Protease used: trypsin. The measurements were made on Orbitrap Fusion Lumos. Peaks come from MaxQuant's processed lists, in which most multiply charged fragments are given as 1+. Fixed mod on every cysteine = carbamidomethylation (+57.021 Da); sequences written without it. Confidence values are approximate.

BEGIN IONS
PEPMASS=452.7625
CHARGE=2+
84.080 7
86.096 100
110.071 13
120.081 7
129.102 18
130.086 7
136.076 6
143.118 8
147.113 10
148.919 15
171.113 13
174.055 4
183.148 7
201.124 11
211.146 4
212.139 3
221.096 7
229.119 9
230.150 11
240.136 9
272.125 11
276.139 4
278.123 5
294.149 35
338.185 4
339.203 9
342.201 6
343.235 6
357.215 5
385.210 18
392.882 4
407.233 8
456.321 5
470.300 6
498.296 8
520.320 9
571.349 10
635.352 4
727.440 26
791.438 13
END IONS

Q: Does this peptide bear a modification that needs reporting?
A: Yes, it bears oxidation on M7.

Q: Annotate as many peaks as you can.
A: 147.113 -> y(1) +K; 294.149 -> y(2) +M(+15.99); 407.233 -> y(3) +I; 520.320 -> y(4) +L; 635.352 -> y(5) +D; 791.438 -> y(7) +GV; 171.113 -> b(2) +IG; 385.210 -> b(4) +VD; 498.296 -> b(5) +L; 129.102 -> y(1)-H2O; 130.086 -> y(1)-NH3; 230.150 -> y(2)-CH4SO; 276.139 -> y(2)-H2O; 343.235 -> y(3)-CH4SO; 456.321 -> y(4)-CH4SO; 571.349 -> y(5)-CH4SO; 727.440 -> y(7)-CH4SO; 143.118 -> a(2); 357.215 -> a(4); 470.300 -> a(5); 201.124 -> internal DL-CO; 229.119 -> internal DL; 272.125 -> internal GVD; 342.201 -> internal DLI; 84.080 -> imm(K-NH3); 86.096 -> imm(L/I)

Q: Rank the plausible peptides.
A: IGVDLIM(+15.99)K
P(correct): 99%
Other contenders: -